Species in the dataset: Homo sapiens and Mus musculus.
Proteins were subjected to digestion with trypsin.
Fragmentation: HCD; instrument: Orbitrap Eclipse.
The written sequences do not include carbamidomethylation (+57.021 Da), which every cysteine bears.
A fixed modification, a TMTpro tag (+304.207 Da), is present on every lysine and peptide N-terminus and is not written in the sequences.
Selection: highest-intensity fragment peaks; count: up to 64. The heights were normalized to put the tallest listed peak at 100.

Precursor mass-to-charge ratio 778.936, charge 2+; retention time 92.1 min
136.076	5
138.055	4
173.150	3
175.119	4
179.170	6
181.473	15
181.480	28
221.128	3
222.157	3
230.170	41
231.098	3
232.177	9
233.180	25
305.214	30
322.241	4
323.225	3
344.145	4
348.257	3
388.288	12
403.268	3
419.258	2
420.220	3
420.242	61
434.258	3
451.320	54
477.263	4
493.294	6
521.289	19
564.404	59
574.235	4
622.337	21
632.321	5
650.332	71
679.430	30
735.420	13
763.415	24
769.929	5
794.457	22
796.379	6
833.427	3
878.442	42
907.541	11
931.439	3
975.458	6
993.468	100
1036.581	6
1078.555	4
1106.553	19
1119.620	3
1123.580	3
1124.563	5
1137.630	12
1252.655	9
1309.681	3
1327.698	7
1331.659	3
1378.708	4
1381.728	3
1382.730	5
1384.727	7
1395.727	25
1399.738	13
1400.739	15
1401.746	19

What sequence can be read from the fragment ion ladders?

Neutral precursor mass: 1555.857 Da, from m/z 778.936 at charge 2+.

Take water plus a proton (19.018) as the start and read the y series from the C-terminus:
y1 451.320: +432.302 = K(+304.21)
y2 564.404: +113.084 = L/I
y3 679.430: +115.026 = D
y4 794.457: +115.027 = D
y5 907.541: +113.084 = L/I
y6 1036.581: +129.040 = E
y7 1137.630: +101.049 = T
End of the y ladder to MH+: 419.23 = D with the terminal +304.21

b ions: N-terminus first, starting mass one proton (1.007):
b1 420.242: +419.235 = D with the terminal +304.21
b2 521.289: +101.047 = T
b3 650.332: +129.043 = E
b4 763.415: +113.083 = L/I
b5 878.442: +115.027 = D
b6 993.468: +115.026 = D
b7 1106.553: +113.085 = L/I
The whole peptide (MH+ - H2O) lies 432.30 above the last b ion, matching K(+304.21)

Peptide: DTEIDDLK | calculated mass: 1555.859 Da. The steps do not tell L from I, so the letters chosen there are not shown by the ladders.

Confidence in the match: 99%
Fragment assignments: 451.320 is y1; 564.404 is y2; 679.430 is y3; 794.457 is y4; 907.541 is y5; 1036.581 is y6; 1137.630 is y7; 420.242 is b1; 521.289 is b2; 650.332 is b3; 763.415 is b4; 878.442 is b5; 993.468 is b6; 1106.553 is b7; 1119.620 is y7-H2O; 632.321 is b3-H2O; 975.458 is b6-H2O; 493.294 is a2; 622.337 is a3; 735.420 is a4; 1078.555 is a7; 769.929 is parent-H2O^2+; 231.098 is internal-TE; 344.145 is internal-IDD; 305.214 is whole tag